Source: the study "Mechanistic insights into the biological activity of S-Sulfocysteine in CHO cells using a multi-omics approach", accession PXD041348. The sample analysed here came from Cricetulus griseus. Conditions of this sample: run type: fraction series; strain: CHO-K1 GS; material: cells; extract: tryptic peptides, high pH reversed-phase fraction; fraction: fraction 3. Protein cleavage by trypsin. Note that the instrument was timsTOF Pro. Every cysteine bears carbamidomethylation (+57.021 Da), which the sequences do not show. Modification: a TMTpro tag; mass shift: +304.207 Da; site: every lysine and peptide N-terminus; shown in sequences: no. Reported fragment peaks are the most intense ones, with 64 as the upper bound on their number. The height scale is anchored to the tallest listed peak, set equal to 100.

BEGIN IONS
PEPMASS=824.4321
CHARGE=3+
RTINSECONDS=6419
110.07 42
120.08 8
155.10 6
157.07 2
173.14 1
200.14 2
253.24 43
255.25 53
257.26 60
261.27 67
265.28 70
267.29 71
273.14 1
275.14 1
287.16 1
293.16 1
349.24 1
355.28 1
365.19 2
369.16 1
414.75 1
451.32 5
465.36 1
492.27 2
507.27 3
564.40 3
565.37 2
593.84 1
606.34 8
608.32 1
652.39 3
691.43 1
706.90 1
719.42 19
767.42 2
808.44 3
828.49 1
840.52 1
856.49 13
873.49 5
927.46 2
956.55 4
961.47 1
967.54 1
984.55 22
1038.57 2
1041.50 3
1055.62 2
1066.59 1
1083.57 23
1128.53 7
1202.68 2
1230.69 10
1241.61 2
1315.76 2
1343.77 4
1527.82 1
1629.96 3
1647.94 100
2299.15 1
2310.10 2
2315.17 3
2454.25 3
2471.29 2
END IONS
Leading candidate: SDVLHQVFISNCDSNK (confident)
Formula: C94[13C]14H173N25[15N]4O34S | Mass error: -1.1 ppm | Share of listed intensity explained: 24% | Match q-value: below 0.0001 | Observed mass: 2470.274 Da
What each peak is: y1 at 451.32, y2 at 565.37, y3 at 652.39, y4 at 767.42, y5 at 927.46, y6 at 1041.50, y7 at 1128.53, y8 at 1241.61, b2 at 507.27, b3 at 606.34, b4 at 719.42, b5 at 856.49, b6 at 984.55, b8 at 1230.69, b9 at 1343.77, b6-NH3 at 967.54, b7-NH3 at 1066.59, b10-H2O++ at 706.90, b11-NH3 at 1527.82, a5 at 828.49, a6 at 956.55, precursor at 2471.29, int HQV at 365.19, Imm-H at 110.07, Imm-F at 120.08